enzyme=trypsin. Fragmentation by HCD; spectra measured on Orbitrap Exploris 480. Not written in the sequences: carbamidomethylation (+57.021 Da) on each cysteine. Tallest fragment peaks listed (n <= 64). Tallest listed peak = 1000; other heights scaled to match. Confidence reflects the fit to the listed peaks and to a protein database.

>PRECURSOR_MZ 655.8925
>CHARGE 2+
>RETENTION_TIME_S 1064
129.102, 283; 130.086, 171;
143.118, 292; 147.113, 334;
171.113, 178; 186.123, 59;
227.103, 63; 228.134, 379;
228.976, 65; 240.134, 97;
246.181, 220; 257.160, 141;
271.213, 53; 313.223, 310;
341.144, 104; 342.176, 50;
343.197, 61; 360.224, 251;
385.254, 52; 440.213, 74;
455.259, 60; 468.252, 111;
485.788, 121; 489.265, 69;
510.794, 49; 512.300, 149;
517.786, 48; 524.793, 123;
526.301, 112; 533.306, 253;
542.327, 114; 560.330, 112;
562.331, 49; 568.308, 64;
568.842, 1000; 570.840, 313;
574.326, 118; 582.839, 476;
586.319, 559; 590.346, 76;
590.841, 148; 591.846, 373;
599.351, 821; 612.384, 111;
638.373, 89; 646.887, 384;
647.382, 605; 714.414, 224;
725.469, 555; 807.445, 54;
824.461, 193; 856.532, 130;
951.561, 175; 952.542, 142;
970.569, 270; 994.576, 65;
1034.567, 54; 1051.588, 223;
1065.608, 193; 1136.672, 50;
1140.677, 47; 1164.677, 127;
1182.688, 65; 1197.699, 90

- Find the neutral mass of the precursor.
  A neutral mass of 1309.770 Da follows from (m/z − 1.00728) × 2.

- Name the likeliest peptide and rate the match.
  {"IGGINK[+14.0157]KPENVK": 0.90}

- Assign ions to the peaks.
  - y1-H2O, 129.102
- y1-NH3, 130.086
- a2, 143.118
- y1, 147.113
- b2, 171.113
- PE internal, 227.103
- b3, 228.134
- y2, 246.181
- NK[+14.0157] internal, 257.160
- K[+14.0157]K internal, 271.213
- PEN internal, 341.144
- GGIN internal, 342.176
- y3-NH3, 343.197
- y3, 360.224
- NK[+14.0157]K internal, 385.254
- PENV internal, 440.213
- b5, 455.259
- y8^2, 485.788
- y4, 489.265
- b10-NH3^2, 524.793
- b10^2, 533.306
- y9^2, 542.327
- y10-NH3^2, 562.331
- y5-H2O, 568.308
- y10^2, 570.840
- b11-NH3^2, 574.326
- b11^2, 582.839
- y5, 586.319
- y11-H2O^2, 590.346
- y11-NH3^2, 590.841
- y11^2, 599.351
- precursor-H2O^2, 646.887
- precursor-NH3^2, 647.382
- y6, 714.414
- b7, 725.469
- y7, 856.532
- b9, 951.561
- y8, 970.569
- b10, 1065.608
- a11, 1136.672
- y10, 1140.677
- b11, 1164.677
- y11, 1197.699

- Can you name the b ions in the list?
  b2, b3, b5, b7, b9, b10 and b11.

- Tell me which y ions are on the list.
  y1, y2, y3, y4, y5, y6, y7, y8, y9, y10 and y11.

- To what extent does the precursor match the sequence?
  theoretical_mz=655.8932; error=-1.0 ppm.